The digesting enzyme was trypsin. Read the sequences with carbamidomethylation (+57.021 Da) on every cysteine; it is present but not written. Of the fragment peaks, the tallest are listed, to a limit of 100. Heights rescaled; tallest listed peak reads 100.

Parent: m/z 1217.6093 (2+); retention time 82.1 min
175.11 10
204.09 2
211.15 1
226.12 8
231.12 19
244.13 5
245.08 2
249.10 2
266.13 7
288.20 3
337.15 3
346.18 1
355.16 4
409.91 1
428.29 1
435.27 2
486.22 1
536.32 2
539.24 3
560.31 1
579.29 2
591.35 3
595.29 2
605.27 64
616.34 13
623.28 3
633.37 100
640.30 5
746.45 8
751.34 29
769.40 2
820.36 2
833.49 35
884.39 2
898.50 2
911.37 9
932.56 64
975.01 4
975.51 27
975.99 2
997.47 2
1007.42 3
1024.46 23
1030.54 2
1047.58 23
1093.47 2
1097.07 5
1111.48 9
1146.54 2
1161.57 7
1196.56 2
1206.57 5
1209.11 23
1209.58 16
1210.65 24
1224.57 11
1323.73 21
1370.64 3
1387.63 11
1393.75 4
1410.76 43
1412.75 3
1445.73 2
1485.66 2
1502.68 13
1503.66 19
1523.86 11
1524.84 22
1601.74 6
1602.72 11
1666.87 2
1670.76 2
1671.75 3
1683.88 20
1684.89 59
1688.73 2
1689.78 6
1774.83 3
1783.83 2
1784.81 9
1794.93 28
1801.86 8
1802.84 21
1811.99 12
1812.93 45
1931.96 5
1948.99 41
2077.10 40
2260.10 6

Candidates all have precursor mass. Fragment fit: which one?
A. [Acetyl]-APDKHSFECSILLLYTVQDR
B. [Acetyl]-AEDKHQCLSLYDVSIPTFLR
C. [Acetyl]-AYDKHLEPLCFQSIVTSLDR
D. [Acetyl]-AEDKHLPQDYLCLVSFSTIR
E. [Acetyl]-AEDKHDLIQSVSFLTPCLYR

B = [Acetyl]-AEDKHQCLSLYDVSIPTFLR. Matched b and y fragment ions: 1 for A, 28 for B, 1 for C, 7 for D and 6 for E.

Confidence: 99%
Labelled peaks: internal DK 244.13, internal ED 245.08, internal HQ 266.13, y2 288.20, internal PTF 346.18, y3 435.27, b4 486.22, y4 536.32, internal HQCL 539.24, b5-H2O 605.27, y5-NH3 616.34, b5 623.28, y5 633.37, y6 746.45, b6 751.34, y7 833.49, b7 911.37, y8 932.56, y16++ 975.01, b8-NH3 1007.42, b8 1024.46, y9 1047.58, b9-H2O 1093.47, b9 1111.48, b10-H2O 1206.57, parent-NH3++ 1209.11, y10 1210.65, b10 1224.57, y11 1323.73, b11 1387.63, y12-NH3 1393.75, y12 1410.76, b12 1502.68, y13 1523.86, b13 1601.74, y14-NH3 1666.87, b14-H2O 1670.76, b14-NH3 1671.75, y14 1683.88, b15-H2O 1783.83, b15-NH3 1784.81, y15-NH3 1794.93, b15 1801.86, y16-NH3 1931.96, y16 1948.99, y17 2077.10, b19 2260.10